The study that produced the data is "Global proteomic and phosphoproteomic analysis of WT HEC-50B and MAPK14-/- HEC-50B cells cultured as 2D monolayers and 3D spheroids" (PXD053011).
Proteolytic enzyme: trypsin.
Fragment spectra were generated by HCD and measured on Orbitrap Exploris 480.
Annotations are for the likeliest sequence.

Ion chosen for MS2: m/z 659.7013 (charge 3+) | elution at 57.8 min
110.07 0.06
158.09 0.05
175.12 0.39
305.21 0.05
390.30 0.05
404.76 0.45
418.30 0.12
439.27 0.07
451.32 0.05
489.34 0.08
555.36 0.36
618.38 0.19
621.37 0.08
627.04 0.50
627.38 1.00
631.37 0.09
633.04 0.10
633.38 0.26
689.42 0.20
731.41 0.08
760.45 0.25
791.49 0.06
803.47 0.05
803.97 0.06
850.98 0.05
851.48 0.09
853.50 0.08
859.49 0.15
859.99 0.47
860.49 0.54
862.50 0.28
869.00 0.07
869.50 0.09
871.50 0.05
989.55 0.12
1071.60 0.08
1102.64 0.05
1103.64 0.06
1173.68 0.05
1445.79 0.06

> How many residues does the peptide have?
A total of 15 residues.

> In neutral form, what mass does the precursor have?
1976.082 Da, where the mass equals 3 times (m/z − 1.00728).

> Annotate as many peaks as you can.
  627.38 p-H3PO4+++ iso1
  627.04 p-H3PO4+++
  404.76 y7++
  175.12 y1
  555.36 y5
  760.45 b5
  689.42 b4
  618.38 b3
  418.30 b1
  631.37 y12-H3PO4++
  731.41 y14-H3PO4++
  489.34 b2
  1071.60 b8-H3PO4
  439.27 y8-H3PO4++
  791.49 y7-NH3
  803.97 b13-H3PO4++ iso1
  158.09 y1-NH3
  305.21 whole tag
  803.47 b13-H3PO4++
  390.30 a1

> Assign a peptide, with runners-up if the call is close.
1. (+304.21)-LAEAALES(+79.97)PRPALVR [0.99]